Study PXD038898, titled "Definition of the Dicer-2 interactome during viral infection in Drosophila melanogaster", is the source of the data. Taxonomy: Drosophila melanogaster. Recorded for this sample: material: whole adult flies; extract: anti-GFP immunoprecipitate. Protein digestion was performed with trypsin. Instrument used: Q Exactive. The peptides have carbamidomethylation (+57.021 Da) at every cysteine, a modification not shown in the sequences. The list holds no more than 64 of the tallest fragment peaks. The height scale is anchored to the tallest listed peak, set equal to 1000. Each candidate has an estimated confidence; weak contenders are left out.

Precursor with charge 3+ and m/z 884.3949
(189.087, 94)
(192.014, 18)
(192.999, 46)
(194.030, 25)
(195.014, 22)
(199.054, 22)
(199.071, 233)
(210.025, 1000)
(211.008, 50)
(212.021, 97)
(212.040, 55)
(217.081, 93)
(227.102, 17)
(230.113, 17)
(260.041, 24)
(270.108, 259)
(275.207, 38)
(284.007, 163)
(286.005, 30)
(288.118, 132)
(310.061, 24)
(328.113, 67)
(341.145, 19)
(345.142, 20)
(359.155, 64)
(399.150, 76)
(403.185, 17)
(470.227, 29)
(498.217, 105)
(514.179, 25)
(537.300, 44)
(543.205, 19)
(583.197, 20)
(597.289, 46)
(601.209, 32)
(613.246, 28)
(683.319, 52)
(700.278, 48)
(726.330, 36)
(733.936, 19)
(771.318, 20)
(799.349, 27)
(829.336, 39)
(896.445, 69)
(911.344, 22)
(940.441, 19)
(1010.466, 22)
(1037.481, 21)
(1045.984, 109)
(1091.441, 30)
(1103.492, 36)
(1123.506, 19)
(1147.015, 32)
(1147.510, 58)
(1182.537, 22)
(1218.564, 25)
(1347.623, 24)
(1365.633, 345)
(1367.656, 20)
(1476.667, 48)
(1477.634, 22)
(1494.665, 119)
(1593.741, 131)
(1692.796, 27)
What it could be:
1. DTAASDPDDAVVEPEENPFDFDKK (near certain)
Formula: C114H167N27O46 | Calculated mass: 2650.1559 Da | Precursor mass error: +2.6 ppm | Share of listed intensity explained: 54% | Cleavages seen: 12 of 23 | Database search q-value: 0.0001 | Residues whose order the peaks leave open: D1-T2, P7-A10, P14-N17, P18-D20, F21-D22
What each peak is:
(189.087, 94) a2
(192.014, 18) unknown
(192.999, 46) unknown
(194.030, 25) unknown
(195.014, 22) unknown
(199.054, 22) unknown
(199.071, 233) b2-H2O
(210.025, 1000) unknown
(211.008, 50) unknown
(212.021, 97) unknown
(212.040, 55) unknown
(217.081, 93) b2
(227.102, 17) internal EP
(230.113, 17) internal AAS
(260.041, 24) unknown
(270.108, 259) b3-H2O
(275.207, 38) y2
(284.007, 163) unknown
(286.005, 30) unknown
(288.118, 132) b3
(310.061, 24) unknown
(328.113, 67) internal DPD
(341.145, 19) b4-H2O
(345.142, 20) internal AASD
(359.155, 64) b4
(399.150, 76) internal PDDA
(403.185, 17) unknown
(470.227, 29) unknown
(498.217, 105) internal PDDAV
(514.179, 25) unknown
(537.300, 44) y4
(543.205, 19) b6-H2O
(583.197, 20) unknown
(597.289, 46) internal PDDAVV
(601.209, 32) unknown
(613.246, 28) unknown
(683.319, 52) y11++
(700.278, 48) unknown
(726.330, 36) unknown
(733.936, 19) unknown
(771.318, 20) unknown
(799.349, 27) unknown
(829.336, 39) unknown
(896.445, 69) y7
(911.344, 22) unknown
(940.441, 19) unknown
(1010.466, 22) unknown
(1037.481, 21) y18-NH3++
(1045.984, 109) y18++
(1091.441, 30) unknown
(1103.492, 36) y19++
(1123.506, 19) unknown
(1147.015, 32) y20++
(1147.510, 58) y20++ isotope
(1182.537, 22) y21++
(1218.564, 25) unknown
(1347.623, 24) y11-H2O
(1365.633, 345) y11
(1367.656, 20) unknown
(1476.667, 48) y12-H2O
(1477.634, 22) y12-NH3
(1494.665, 119) y12
(1593.741, 131) y13
(1692.796, 27) y14